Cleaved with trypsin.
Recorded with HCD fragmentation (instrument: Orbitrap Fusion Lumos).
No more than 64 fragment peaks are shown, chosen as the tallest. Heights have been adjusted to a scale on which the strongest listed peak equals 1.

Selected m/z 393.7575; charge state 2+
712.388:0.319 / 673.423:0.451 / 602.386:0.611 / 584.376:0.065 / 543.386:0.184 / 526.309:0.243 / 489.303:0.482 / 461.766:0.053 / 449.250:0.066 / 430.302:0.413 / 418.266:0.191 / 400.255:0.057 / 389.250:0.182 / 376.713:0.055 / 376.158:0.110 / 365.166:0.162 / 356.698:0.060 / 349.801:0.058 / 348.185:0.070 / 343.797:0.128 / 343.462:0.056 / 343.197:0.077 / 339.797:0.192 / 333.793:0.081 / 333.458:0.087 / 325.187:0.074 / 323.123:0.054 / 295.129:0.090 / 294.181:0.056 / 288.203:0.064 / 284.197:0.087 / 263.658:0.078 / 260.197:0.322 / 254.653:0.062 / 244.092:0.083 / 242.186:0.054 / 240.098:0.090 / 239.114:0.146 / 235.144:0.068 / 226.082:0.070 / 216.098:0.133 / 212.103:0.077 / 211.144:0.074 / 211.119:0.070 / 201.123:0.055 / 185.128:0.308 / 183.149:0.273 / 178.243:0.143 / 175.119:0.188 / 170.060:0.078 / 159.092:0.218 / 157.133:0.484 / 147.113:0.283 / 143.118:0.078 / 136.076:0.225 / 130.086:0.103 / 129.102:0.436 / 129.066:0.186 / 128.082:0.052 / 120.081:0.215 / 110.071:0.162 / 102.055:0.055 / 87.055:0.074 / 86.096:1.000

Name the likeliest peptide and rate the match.
LAIAGTLK
Confidence: firm, 99%

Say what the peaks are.
ion	m/z
Imm-L/I	86.096
internal AG	129.066
y1-18	129.102
y1-17	130.086
y1	147.113
a2	157.133
b2	185.128
y4-17^2	201.123
y2-18	242.186
y2	260.197
internal IAGT	343.197
y4-18	400.255
y4	418.266
y5	489.303
y6-18	584.376
y6	602.386
y7	673.423

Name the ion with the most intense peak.
The identity of the m/z 86.096 peak is Imm-L/I: the immonium ion of leucine or isoleucine.